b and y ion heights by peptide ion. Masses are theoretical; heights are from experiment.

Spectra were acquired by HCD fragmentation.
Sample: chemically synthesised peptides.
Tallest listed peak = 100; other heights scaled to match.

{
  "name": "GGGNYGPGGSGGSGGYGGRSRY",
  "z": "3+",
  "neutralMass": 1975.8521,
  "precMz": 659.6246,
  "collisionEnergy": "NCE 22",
  "mz": [172.072, 286.115, 449.178, 506.199, 587.273, 630.789, 659.300, 687.811, 736.337, 764.848, 846.380],
  "intensity": [2, 8, 16, 7, 5, 5, 11, 5, 78, 100, 17],
  "label": ["b3+", "b4+", "b5+", "b6+", "y12++", "y13++", "y14++", "y15++", "y16++", "y17++", "y18++"]
}

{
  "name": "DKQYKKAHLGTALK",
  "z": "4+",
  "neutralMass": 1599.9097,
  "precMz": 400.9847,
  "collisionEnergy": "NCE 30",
  "mz": [147.113, 216.644, 244.129, 260.197, 301.697, 331.234, 333.851, 370.227, 371.545, 390.552, 405.745, 410.584, 424.235, 432.282, 453.270, 469.793, 489.303, 495.968, 500.272, 533.840, 535.251, 556.814, 585.325, 602.387, 615.372, 635.849, 663.346, 671.367, 810.483],
  "intensity": [75, 1, 27, 27, 10, 17, 28, 4, 30, 8, 11, 4, 20, 27, 10, 19, 100, 9, 54, 3, 9, 6, 8, 20, 3, 19, 11, 45, 4],
  "label": ["y1+", "y4++", "b2+", "y2+", "y6++", "y3+", "b8+++", "y7++", "b9+++", "b10+++", "y8++", "y11+++", "b11+++", "y4+", "y12+++", "y9++", "y5+", "y13+++", "b8++", "y10++", "b4+", "b9++", "b10++", "y6+", "y11++", "b11++", "b5+", "b12++", "y8+"]
}

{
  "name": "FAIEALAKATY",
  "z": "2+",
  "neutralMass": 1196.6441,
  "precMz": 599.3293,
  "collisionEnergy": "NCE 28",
  "mz": [182.081, 219.113, 283.129, 332.197, 461.239, 482.261, 490.277, 532.277, 553.298, 645.361, 666.382, 737.419, 866.462, 915.530, 979.546, 1016.578],
  "intensity": [24, 100, 20, 27, 13, 25, 16, 12, 32, 11, 27, 46, 60, 13, 24, 12],
  "label": ["y1+", "b2+", "y2+", "b3+", "b4+", "y4+", "y9++", "b5+", "y5+", "b6+", "y6+", "y7+", "y8+", "b9+", "y9+", "b10+"]
}